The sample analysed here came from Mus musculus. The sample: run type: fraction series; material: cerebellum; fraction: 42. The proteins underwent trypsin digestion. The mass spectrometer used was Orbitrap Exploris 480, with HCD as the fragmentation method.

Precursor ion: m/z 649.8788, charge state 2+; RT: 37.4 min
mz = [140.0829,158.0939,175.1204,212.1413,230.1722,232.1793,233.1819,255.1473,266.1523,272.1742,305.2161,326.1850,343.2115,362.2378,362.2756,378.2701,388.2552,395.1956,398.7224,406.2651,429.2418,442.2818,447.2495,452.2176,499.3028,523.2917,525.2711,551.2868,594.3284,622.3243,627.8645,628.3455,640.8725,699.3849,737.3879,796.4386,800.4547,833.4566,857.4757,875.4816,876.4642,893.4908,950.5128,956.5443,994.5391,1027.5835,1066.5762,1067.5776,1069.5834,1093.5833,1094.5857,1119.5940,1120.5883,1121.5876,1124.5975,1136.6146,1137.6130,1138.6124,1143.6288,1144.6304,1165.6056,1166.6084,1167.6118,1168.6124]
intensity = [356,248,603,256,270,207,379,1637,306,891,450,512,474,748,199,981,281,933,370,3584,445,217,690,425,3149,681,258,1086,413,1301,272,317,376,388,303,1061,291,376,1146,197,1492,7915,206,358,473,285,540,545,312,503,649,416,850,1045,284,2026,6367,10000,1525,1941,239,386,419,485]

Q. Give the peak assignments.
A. 175.12 y1, 272.17 y2, 343.21 y3, 442.28 y4, 499.30 y5, 628.35 y6, 699.38 y7, 796.44 y8, 398.72 y8^2, 893.49 y9, 447.25 y9^2, 406.27 b1, 800.45 b5, 857.48 b6, 956.54 b7, 1027.58 b8, 158.09 y1-NH3, 255.15 y2-NH3, 326.19 y3-NH3, 875.48 y9-H2O, 876.46 y9-NH3, 378.27 a1, 640.87 prec-H2O^2, 266.15 internal PPA, 395.20 internal PPAE, 452.22 internal PPAEG, 525.27 internal PAEGVA, 551.29 internal PPAEGV, 305.22 tag ion

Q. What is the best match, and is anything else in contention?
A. (tmtpro)-TPPAEGVAPR
Conf.: high, 99%
Alternatives: n/a

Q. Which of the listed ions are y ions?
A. y1, y2, y3, y4, y5, y6, y7, y8 and y9.

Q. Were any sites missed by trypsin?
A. No site was missed.

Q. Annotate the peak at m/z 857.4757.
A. m/z 857.4757 = b6; the first 6 residues (TPPAEG), charge 1+.